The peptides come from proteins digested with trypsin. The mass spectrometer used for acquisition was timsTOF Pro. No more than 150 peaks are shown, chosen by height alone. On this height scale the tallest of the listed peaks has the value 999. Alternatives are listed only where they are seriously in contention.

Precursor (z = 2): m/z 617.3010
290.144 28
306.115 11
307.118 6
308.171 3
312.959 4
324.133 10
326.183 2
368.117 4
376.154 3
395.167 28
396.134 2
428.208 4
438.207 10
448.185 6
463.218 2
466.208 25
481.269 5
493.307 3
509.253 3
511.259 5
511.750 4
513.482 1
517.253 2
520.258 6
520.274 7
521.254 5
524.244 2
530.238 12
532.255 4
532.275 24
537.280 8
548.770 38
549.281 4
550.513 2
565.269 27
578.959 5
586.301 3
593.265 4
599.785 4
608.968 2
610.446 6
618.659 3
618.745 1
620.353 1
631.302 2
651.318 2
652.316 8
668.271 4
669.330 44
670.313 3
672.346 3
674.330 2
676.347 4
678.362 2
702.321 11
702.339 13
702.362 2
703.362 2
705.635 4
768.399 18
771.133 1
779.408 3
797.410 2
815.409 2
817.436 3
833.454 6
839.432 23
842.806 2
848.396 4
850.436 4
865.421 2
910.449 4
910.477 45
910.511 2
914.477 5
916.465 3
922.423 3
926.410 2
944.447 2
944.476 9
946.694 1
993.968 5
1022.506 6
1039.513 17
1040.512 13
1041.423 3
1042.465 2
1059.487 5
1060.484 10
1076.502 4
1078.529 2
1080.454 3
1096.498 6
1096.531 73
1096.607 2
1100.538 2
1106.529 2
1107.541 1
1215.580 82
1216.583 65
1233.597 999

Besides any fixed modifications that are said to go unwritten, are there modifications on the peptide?
No reportable modification.

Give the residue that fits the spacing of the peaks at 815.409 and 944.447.
Subtraction gives 129.038, which matches the residue mass of glutamate (E) (129.043).

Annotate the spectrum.
y2 +DR 290.144, y4 +IE 532.275, y5 +H 669.330, y6 +V 768.399, y7 +A 839.432, y8 +A 910.477, y9 +E 1039.513, y9^2 520.258, y10 +G 1096.531, y10^2 548.770, b3 +HGE 324.133, b4 +A 395.167, b5 +A 466.208, b6 +V 565.269, b7 +H 702.339, b8 +I 815.409, b9 +E 944.447, b10 +D 1059.487, b10^2 530.238, y5-H2O 651.318, y5-NH3 652.316, y9-NH3 1022.506, y9-H2O^2 511.259, y9-NH3^2 511.750, y10-H2O 1078.529, b3-H2O 306.115, b5-H2O 448.185, b8-H2O 797.410, a5 438.207, a6 537.280, a9 916.465, prec 1233.597, int(AVH) 308.171, y9 isotope 1040.512

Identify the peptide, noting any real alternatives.
HGEAAVHIEDR - very high

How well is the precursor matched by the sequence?
Using the theoretical m/z of 617.3022, one obtains an error of -1.9 ppm.

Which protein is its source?
Probable branched-chain-amino-acid aminotransferase (CCNA_01818, A0A0H3CAD9), residues 14 to 24.